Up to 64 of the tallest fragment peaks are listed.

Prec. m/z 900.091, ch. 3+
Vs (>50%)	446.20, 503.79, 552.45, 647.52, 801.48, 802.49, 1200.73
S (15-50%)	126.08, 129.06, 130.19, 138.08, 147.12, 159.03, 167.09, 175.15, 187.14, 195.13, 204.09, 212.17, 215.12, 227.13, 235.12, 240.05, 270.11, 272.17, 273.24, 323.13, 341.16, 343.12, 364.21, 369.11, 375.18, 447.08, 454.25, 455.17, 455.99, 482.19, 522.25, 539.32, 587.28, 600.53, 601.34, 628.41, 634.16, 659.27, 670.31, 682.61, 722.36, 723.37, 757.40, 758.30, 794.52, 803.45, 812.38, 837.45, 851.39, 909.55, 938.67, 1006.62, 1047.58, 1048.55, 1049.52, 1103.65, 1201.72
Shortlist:
1. GSLEITES[Phospho]QSADAEPPPPPKPDLSR, 45%
2. GS[Phospho]LEITESQSADAEPPPPPKPDLSR, 30%
3. GSLEIT[Phospho]ESQSADAEPPPPPKPDLSR, 5%
4. GSLEITESQS[Phospho]ADAEPPPPPKPDLSR, 5%
The peaks do not settle the modification site.
Explained peaks for the first candidate: 175.15 (y1); 375.18 (y3); 587.28 (y5); 812.38 (y7); 909.55 (y8); 1006.62 (y9); 1103.65 (y10); 552.45 (y10++); 1200.73 (y11); 837.45 (y16++); 601.34 (b6); 482.19 (b5-H2O); 1201.72 (y11 iso1)

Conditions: The sample under study is from Mus musculus. Which instrument? Orbitrap Fusion Lumos. Fragment masses are of low resolution, good to about 0.5 m/z.